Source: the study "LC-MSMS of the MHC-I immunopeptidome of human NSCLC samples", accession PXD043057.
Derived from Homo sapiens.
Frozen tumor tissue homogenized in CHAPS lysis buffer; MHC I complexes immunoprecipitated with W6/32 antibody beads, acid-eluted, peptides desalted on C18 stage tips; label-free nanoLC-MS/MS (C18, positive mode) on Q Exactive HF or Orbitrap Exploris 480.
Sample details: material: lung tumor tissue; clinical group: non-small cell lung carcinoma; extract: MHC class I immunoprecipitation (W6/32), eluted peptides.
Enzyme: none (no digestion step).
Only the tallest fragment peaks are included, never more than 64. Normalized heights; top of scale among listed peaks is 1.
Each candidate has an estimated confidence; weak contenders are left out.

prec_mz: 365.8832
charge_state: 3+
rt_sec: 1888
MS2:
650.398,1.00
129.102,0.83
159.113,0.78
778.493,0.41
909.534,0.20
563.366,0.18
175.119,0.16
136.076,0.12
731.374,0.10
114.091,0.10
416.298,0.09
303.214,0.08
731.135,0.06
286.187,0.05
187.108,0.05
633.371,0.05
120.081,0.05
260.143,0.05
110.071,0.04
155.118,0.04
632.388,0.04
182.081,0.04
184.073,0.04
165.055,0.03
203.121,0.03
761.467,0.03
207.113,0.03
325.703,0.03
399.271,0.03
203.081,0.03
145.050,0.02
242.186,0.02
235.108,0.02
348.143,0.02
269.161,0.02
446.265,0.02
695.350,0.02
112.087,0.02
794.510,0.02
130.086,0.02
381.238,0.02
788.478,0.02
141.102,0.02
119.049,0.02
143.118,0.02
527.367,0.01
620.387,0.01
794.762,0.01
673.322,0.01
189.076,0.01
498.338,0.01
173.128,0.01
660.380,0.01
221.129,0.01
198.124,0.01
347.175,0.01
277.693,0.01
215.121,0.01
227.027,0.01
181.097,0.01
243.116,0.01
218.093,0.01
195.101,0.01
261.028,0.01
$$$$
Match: SVMKSFIKR (99%)
Modified residues: none
Molecular formula: C49H86N14O12S
Precursor mass error: +0.7 ppm
Bond coverage: 7 of 8
Protein's organism: Homo sapiens
Residues the ladder does not order: S1-V2
Fragment annotation: [(175.119, "y1+"), (303.214, "y2+"), (416.298, "y3+"), (563.366, "y4+"), (650.398, "y5+"), (325.703, "y5++"), (778.493, "y6+"), (909.534, "y7+"), (187.108, "b2+"), (286.187, "y2-NH3+"), (399.271, "y3-NH3+"), (632.388, "y5-H2O+"), (633.371, "y5-NH3+"), (761.467, "y6-NH3+"), (381.238, "y6-NH3++"), (446.265, "y7-H2O++"), (159.113, "a2+"), (207.113, "int SF-CO"), (235.108, "int SF"), (242.186, "int IK"), (260.143, "int MK"), (347.175, "int MKS"), (112.087, "Imm-R-NH3"), (120.081, "Imm-F")]